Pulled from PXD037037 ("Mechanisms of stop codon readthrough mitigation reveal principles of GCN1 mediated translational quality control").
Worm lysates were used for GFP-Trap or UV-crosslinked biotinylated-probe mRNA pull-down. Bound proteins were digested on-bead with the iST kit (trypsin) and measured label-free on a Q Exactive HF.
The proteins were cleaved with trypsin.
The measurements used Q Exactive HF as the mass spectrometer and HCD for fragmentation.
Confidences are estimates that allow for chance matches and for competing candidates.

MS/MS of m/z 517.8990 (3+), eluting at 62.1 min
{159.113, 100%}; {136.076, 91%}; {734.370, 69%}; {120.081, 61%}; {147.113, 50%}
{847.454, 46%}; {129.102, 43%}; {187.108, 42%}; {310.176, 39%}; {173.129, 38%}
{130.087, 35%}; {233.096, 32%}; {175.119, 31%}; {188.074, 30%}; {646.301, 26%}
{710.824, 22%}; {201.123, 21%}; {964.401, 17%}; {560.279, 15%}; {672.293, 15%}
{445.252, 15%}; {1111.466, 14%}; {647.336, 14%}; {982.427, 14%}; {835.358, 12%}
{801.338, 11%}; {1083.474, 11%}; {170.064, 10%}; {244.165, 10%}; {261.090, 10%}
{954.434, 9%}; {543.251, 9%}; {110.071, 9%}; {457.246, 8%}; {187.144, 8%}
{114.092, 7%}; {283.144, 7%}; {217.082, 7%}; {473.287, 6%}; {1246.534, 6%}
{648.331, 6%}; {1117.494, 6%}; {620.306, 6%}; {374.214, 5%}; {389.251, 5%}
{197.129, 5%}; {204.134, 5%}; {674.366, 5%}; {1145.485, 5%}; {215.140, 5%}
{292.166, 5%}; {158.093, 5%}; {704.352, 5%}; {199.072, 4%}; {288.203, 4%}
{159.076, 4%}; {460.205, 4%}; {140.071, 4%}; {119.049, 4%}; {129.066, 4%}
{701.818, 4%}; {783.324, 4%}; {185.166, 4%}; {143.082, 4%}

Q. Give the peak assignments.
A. y1 +K = 147.113, y2 +Y = 310.176, y3 +F = 457.246, y4 +Y = 620.306, y10++ = 646.301, y11++ +E = 710.824, b2 +ME = 261.090, y1-H2O = 129.102, y1-NH3 = 130.087, y2-H2O = 292.166, y11-H2O++ = 701.818, a2 = 233.096, F immonium = 120.081, Y immonium = 136.076

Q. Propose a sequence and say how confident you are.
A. MEAAREDEYFYK
Est. probability: 0.99
Alternative assignments: none

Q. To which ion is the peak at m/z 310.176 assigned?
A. The ion y2 gives the peak at m/z 310.176; it corresponds to the last 2 residues (YK), charge 1+.

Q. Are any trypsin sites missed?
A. It contains 1, located after R5.

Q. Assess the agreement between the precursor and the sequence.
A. Computed m/z 517.8977, giving +2.6 ppm error.

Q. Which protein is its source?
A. ATPase inhibitor mai-2, mitochondrial (mai-2, O44441, Caenorhabditis elegans), residues 47 to 58.